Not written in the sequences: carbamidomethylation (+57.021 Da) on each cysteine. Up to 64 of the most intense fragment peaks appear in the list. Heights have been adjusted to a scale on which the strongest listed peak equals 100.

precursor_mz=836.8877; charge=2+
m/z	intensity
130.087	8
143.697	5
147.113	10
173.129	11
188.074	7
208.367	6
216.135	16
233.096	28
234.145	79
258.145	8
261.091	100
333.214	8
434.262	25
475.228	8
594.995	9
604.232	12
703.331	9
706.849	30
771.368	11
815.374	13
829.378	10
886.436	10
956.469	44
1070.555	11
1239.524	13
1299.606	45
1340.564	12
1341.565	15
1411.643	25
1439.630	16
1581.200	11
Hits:
1. MEIDDLASNVETVSK with a sodium ion in place of a proton (+21.982 Da) (unlocalised) [90%]
Precursor neutral mass: 1671.761 Da
Ion assignments:
* 261.09 = b2
* 234.15 = y2
* 1299.61 = y12
* 956.47 = y9
* 706.85 = y13++
* 233.10 = a2
* 1411.64 = a13
* 434.26 = y4
* 1439.63 = b13
* 216.14 = y2-H2O
* 1341.57 = b12 isotope
* 1239.52 = b11
* 1340.56 = b12
* 604.23 = b5
* 771.37 = y14++
* 147.11 = y1
* 333.21 = y3
* 130.09 = y1-NH3

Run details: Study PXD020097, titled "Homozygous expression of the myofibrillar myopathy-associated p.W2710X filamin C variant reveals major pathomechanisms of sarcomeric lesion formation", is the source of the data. The sample originates from Mus musculus. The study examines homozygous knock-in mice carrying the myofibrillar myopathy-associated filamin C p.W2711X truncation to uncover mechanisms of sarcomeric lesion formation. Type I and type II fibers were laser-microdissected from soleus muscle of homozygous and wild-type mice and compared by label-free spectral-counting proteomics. Sample conditions: material: soleus muscle fiber sarcoplasm, laser-microdissected; extract: tryptic digest. Proteolysis was carried out with trypsin. For these measurements the instrument was Q Exactive.